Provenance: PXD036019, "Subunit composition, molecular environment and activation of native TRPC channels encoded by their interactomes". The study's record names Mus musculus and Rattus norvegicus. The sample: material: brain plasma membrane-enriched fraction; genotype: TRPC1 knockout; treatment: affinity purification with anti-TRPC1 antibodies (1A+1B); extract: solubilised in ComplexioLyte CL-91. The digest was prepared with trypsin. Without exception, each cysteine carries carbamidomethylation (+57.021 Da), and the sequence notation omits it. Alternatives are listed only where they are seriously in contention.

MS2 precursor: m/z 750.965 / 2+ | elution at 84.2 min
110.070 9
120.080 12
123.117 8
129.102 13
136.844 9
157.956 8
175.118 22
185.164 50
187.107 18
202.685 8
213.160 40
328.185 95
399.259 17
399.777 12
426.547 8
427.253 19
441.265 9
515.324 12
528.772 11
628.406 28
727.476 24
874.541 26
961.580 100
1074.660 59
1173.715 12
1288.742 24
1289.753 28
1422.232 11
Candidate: VLDVLSFVLLINR, probability 0.90
PTMs: none; Molecular formula: C71H121N17O18; Calculated mass: 1499.9076 Da; Matched intensity: 83%; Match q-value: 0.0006; Precursor neutral mass: 1499.915 Da; Order not fixed by the main ion series: V1-L2, L10-N12
Peak annotations:
* 120.080 = immonium F
* 175.118 = y1
* 185.164 = a2
* 213.160 = b2
* 328.185 = b3
* 399.259 = a4
* 427.253 = b4
* 441.265 = internal LDVL
* 515.324 = y4
* 628.406 = y5
* 727.476 = y6
* 874.541 = y7
* 961.580 = y8
* 1074.660 = y9
* 1173.715 = y10
* 1288.742 = y11
* 1289.753 = y11+i